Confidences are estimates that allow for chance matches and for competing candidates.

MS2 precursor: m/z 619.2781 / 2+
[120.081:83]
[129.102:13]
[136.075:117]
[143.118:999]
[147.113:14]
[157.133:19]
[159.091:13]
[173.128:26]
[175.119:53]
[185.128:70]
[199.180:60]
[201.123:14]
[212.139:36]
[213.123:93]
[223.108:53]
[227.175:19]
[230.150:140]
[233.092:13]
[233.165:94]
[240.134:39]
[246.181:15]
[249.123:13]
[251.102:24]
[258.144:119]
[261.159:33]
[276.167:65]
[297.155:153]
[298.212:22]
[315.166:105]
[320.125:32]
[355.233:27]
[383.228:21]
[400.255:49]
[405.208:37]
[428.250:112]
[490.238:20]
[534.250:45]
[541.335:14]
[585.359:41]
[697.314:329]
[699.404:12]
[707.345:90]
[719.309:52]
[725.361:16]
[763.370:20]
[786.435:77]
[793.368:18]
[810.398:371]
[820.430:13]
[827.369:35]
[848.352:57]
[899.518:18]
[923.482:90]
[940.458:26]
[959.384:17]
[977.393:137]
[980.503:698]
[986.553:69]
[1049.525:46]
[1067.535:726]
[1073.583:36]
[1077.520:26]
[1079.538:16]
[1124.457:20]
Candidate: LFEEGGDWER
Conf.: highly likely, 90%
Modifications: none
Formula: C55H76N14O19
Error: +0.4 ppm
Matched intensity: 10%
Backbone bonds with an ion: 6 of 9
Order not fixed by the main ion series: G5-D7, W8-E9
Labelled peaks: {"120.081": "Imm-F", "159.091": "Imm-W", "175.119": "y(1)", "233.165": "a(2)", "261.159": "b(2)", "490.238": "y(3)", "719.309": "y(6)", "848.352": "y(7)", "959.384": "y(8)-H2O", "977.393": "y(8)", "1124.457": "y(9)"}

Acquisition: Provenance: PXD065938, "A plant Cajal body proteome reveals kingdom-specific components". This sample is of Nicotiana benthamiana origin. Sample details: material: leaf nuclear fractions and isolated Cajal bodies; extract: fluorescence-activated sorted nuclei and particles, crosslink reversed; method: label-free, Orbitrap Exploris 480, top20 HCD; pooled peak list. The proteins had been digested by trypsin. Note that fragments of known charge are reported as if singly charged.